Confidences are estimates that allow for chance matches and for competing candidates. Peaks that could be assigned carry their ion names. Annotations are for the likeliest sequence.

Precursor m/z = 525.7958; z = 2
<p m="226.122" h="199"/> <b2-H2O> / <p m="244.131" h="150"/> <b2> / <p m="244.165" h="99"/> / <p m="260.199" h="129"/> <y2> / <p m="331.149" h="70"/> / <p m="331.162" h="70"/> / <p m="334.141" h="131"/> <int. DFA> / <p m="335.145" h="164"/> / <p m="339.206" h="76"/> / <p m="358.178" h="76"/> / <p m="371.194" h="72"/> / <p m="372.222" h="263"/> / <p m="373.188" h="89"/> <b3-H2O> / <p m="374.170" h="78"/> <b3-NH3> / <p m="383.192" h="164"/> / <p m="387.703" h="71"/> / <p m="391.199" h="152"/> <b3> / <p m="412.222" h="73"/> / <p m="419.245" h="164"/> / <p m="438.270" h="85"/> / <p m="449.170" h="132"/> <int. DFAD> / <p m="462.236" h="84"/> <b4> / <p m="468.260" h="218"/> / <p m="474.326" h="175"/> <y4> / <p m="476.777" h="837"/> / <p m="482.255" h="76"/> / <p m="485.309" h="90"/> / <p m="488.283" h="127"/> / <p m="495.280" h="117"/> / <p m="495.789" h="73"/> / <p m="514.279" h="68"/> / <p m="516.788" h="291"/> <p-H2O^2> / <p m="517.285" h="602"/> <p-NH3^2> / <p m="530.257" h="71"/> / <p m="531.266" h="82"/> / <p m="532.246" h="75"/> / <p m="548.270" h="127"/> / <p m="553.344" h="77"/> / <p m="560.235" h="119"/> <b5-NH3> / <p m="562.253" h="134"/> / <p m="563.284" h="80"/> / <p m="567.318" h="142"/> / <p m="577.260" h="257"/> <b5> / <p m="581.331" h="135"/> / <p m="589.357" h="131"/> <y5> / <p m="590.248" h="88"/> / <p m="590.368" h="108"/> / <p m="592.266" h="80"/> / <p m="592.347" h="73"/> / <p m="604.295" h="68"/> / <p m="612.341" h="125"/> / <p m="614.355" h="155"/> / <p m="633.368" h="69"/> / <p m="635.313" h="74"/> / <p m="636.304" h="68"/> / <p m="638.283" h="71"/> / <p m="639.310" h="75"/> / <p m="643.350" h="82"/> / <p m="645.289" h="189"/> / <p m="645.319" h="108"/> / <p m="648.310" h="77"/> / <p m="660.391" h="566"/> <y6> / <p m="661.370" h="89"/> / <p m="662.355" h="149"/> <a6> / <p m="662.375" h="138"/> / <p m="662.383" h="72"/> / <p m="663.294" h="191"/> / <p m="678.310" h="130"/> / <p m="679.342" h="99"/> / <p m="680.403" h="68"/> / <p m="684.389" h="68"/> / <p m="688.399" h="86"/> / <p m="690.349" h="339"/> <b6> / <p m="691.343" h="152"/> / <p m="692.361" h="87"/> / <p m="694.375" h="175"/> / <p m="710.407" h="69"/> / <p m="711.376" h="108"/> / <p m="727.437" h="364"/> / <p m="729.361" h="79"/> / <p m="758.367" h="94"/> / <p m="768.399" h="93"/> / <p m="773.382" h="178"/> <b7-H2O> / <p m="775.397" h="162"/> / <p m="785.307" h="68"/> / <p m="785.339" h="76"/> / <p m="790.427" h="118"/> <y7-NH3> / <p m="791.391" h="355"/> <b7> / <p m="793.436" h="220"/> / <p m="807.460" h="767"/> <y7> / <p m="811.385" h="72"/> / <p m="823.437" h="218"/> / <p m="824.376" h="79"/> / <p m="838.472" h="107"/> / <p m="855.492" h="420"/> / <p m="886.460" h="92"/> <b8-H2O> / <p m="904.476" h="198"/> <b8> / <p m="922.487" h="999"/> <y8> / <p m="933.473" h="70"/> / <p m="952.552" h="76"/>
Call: KDFADLTIK, very high, 99%
PTMs: none; Chemical formula: C48H79N11O15; Calculated mass: 1049.5757 Da; Mass error: +1.3 ppm; Backbone bonds with an ion: 8 of 8; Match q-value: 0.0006; Measured neutral mass: 1049.577 Da; Order not fixed by the main ion series: none

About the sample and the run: The analysed material came from Phocaeicola dorei CL02T00C15. Sample details: strain: CL02T00C15; medium: SAB+ broth. Enzyme: trypsin. What were the spectra measured on? timsTOF Pro.